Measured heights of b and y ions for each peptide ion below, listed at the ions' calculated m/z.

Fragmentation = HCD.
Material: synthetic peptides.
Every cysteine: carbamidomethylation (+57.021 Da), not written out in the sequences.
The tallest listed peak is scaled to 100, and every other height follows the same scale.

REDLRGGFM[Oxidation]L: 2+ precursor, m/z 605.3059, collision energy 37
132.1019 10 y1+
279.1373 6 y2+
286.1510 10 b2+
335.6852 19 b5++
364.1959 5 b6++
392.7067 5 b7++
401.1779 100 b3+
466.2408 14 b8++
514.2620 12 b4+
539.7585 10 b9++
540.2487 9 y5+
696.3497 5 y6+
809.4338 11 y7+
931.4744 2 b8+
1053.5034 2 y9+

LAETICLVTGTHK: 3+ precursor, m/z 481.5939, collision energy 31
147.1128 25 y1+
185.1284 50 b2+
272.1479 9 y5++
284.1717 19 y2+
314.1711 6 b3+
321.6821 4 y6++
378.2242 3 y7++
385.2194 5 y3+
415.2187 10 b4+
442.2408 25 y4+
458.2395 25 y8++
514.7815 13 y9++
528.3028 8 b5+
543.2885 100 y5+
565.3054 22 y10++
629.8267 25 y11++
642.3569 69 y6+
665.3452 25 y12++
688.3334 12 b6+
755.4410 43 y7+
915.4717 52 y8+
1028.5558 12 y9+
1129.6034 5 y10+

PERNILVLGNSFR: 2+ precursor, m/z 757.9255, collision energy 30
175.1190 60 y1+
227.1026 9 b2+
383.2037 11 b3+
580.2838 10 y5+
644.8779 100 y11++
693.3679 37 y6+
709.3992 7 y12++
723.4148 11 b6+
792.4363 37 y7+
822.4832 14 b7+
905.5203 48 y8+
935.5673 13 b8+
1018.6044 25 y9+
1132.6473 32 y10+